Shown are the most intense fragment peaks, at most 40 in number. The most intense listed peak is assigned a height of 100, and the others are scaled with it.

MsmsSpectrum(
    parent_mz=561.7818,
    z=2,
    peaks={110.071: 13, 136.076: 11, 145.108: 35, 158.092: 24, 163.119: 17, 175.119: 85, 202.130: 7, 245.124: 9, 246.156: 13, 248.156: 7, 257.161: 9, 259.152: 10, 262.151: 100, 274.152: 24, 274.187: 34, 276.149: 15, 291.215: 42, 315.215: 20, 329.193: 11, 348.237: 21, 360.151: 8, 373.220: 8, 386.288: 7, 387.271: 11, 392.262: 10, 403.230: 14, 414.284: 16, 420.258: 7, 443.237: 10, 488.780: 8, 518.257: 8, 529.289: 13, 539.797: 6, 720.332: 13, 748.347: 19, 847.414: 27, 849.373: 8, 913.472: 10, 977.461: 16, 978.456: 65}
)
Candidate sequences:
* (+144.10)-MVTEDEVR | confident, 99%
Calculated mass: 1121.5509 Da; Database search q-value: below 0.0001; Order not fixed by the main ion series: T3-E4
Identified fragments: 175.119 [y1], 274.187 [y2], 403.230 [y3], 518.257 [y4], 748.347 [y6], 847.414 [y7], 276.149 [b1], 720.332 [b5], 849.373 [b6], 158.092 [y1-17], 257.161 [y2-17], 248.156 [a1], 145.108 [whole tag]

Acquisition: The sample material stems from Mus musculus. The sample: material: sperm; itraq mix: Cmtm4 knockout and wild type. Proteolysis: trypsin. Acquisition was done on Q Exactive.